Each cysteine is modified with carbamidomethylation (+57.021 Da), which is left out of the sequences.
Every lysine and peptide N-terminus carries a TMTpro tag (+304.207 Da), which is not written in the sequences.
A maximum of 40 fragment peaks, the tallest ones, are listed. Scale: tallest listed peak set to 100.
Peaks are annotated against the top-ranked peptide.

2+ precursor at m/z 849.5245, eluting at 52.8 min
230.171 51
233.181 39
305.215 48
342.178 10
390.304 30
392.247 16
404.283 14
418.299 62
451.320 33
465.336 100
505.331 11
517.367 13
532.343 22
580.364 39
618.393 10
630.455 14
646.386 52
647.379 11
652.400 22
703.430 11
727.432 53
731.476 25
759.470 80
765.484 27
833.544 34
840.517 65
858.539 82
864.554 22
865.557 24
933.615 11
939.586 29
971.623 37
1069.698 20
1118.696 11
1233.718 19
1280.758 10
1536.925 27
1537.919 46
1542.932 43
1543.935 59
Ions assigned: no ion series assigned
Suggested sequence: no peptide assigned
Neutral mass: 1697.034 Da

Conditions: Derived from Homo sapiens. The sample: material: cells; health: childhood B cell precursor acute lymphoblastic leukemia; extract: soluble protein after heat treatment; fraction: 56. The enzyme used for digestion was trypsin. Acquisition details: instrument Q Exactive HF, fragmentation HCD.